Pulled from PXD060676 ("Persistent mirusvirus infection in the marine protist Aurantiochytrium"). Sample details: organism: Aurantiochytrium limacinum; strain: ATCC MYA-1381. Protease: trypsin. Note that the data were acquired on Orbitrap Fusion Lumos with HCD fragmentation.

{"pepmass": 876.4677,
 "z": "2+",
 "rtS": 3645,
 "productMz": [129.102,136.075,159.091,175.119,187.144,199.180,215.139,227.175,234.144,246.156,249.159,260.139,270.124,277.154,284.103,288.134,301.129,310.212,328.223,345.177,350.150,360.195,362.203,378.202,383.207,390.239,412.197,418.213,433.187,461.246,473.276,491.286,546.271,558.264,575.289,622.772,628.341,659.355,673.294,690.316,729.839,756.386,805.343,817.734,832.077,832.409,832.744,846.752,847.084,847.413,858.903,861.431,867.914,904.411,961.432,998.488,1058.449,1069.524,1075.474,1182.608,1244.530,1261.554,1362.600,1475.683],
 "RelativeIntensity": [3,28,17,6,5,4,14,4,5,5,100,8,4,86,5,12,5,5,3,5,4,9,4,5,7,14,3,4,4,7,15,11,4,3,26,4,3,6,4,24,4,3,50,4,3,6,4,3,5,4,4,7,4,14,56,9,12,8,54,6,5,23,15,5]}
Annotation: [(129.102, "y1-H2O"), (234.144, "y2"), (345.177, "y3-NH3"), (362.203, "y3"), (861.431, "y8"), (998.488, "y9"), (1069.524, "y10"), (1182.608, "y11")]
Peptide: GAINTLIAHGDDLVQSK - high
Modified residues: none; Precursor neutral mass: 1750.921 Da; Order not shown by the fragments: G1-L6, G10-V14, S16-K17